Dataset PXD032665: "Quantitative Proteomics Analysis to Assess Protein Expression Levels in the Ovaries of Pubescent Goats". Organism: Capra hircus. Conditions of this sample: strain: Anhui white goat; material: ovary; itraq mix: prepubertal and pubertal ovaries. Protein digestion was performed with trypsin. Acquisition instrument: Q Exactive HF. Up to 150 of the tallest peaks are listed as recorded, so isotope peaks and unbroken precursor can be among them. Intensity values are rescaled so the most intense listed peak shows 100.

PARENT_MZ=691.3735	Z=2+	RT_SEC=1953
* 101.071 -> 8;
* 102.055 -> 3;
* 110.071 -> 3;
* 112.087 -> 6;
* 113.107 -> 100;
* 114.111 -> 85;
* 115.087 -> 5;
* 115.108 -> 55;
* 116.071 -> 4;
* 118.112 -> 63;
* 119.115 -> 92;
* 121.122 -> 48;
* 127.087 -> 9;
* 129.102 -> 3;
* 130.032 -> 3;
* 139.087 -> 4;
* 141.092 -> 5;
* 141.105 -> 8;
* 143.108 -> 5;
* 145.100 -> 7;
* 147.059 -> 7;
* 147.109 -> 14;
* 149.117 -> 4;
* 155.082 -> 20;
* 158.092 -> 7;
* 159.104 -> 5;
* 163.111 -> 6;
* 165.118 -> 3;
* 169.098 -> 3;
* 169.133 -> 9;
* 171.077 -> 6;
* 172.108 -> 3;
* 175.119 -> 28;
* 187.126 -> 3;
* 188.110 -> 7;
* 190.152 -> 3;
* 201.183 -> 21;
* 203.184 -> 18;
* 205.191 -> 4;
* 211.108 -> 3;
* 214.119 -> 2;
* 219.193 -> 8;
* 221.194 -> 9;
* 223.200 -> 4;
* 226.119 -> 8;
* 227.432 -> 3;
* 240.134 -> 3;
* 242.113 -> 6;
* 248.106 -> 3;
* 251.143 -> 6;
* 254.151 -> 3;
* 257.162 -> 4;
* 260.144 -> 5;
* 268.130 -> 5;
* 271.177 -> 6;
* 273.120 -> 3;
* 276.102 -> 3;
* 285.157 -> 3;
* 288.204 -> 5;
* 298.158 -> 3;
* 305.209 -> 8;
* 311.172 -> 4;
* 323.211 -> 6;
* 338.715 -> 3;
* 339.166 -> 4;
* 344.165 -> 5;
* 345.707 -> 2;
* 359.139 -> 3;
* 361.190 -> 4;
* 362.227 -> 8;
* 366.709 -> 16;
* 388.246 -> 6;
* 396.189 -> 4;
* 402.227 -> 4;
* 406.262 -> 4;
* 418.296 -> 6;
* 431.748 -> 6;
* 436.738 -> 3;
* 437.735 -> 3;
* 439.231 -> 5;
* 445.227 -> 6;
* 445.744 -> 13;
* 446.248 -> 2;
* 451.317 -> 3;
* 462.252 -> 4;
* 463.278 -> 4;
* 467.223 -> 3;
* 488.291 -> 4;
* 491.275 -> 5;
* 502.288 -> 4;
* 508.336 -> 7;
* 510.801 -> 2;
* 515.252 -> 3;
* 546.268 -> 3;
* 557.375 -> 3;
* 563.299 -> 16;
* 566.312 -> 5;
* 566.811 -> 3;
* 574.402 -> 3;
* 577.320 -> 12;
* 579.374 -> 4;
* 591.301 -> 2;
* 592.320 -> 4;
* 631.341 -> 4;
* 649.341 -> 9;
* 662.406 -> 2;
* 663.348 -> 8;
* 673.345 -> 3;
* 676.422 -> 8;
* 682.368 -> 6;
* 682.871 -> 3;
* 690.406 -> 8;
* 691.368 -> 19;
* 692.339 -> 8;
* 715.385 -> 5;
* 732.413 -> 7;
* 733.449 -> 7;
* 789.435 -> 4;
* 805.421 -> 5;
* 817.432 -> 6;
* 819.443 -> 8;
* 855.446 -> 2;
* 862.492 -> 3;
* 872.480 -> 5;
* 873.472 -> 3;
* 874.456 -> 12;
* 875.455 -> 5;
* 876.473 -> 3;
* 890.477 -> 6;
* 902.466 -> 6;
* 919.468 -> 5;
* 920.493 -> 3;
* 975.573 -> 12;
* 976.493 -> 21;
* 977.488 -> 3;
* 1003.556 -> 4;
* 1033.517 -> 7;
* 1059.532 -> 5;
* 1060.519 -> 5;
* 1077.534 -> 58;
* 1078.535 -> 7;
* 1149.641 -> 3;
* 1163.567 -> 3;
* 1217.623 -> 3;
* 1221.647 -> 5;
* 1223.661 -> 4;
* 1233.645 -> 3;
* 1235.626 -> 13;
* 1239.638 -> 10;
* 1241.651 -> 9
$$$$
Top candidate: [+304.2054]-TGNLETC[+71.0371]LR (confidence 90%)
Calculated mass: 1380.7338 Da
Precursor error: -1.0 ppm
Share of listed intensity explained: 50%
Bond coverage: 7 of 8
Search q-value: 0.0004
Neutral mass: 1380.732 Da
Stretches of unproven order: L4-E5
Ion assignments: 175.119 is y1; 288.204 is y2; 462.252 is y3; 563.299 is y4; 805.421 is y6; 919.468 is y7; 976.493 is y8; 406.262 is b1; 463.278 is b2; 577.320 is b3; 819.443 is b5; 920.493 is b6; 158.092 is y1-NH3; 271.177 is y2-NH3; 445.227 is y3-NH3; 546.268 is y4-NH3; 1077.534 is b7-NH3; 682.368 is prec-H2O 2+; 285.157 is int. GNL; 102.055 is E immonium; 112.087 is R-NH3 immonium; 113.107 is reporter; 114.111 is reporter; 115.108 is reporter; 118.112 is reporter; 119.115 is reporter; 121.122 is reporter; 682.871 is prec-H2O 2+ iso1; 977.488 is y8 iso1; 1078.535 is b7-NH3 iso1